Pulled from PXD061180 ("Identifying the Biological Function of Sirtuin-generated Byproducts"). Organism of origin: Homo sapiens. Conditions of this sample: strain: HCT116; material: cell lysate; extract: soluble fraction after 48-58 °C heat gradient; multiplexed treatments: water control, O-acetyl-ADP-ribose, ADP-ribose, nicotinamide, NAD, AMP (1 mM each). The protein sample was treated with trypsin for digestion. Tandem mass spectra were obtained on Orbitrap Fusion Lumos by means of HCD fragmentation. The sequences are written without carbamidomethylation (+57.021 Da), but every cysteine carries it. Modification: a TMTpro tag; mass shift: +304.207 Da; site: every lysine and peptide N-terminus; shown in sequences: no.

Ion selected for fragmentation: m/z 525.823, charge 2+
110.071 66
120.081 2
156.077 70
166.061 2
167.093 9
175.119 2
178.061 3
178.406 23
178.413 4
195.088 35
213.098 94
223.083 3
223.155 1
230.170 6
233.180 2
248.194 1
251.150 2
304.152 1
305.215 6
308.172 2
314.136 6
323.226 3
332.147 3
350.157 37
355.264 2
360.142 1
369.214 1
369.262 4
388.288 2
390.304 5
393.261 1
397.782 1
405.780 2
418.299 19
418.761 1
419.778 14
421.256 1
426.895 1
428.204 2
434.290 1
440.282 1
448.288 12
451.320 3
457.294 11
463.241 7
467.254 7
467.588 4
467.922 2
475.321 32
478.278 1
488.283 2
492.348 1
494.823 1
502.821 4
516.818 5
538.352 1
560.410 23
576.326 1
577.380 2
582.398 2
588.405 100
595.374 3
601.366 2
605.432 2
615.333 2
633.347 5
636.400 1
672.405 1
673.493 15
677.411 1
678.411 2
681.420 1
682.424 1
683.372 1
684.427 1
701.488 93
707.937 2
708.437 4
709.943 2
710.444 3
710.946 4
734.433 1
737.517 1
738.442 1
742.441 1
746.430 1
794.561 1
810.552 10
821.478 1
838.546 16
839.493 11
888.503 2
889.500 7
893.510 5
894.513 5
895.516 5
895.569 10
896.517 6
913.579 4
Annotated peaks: {"156.077": "y1 +H", "213.098": "y2 +G", "350.157": "y3 +H", "463.241": "y4 +I", "576.326": "y5 +L", "633.347": "y6 +G", "418.299": "b1 +I", "475.321": "b2 +G", "588.405": "b3 +L", "701.488": "b4 +I", "838.546": "b5 +H", "419.778": "b5++", "895.569": "b6 +G", "448.288": "b6++", "195.088": "y2-H2O", "332.147": "y3-H2O", "390.304": "a1", "560.410": "a3", "673.493": "a4", "810.552": "a5", "516.818": "precursor-H2O++", "223.155": "int(IH-CO)", "251.150": "int(IH)", "308.172": "int(IHG)", "421.256": "int(GLIH)", "110.071": "imm H", "305.215": "cleaved tag"}
Sequence: IGLIHGH - 99%
Elemental formula: C42[13C]7H80N12[15N]2O11
Theoretical neutral mass: 1049.6307 Da
Matched intensity: 76%
Bond coverage: 6 of 6
Peptide ends: one end was not made by the enzyme
Order not shown by the fragments: none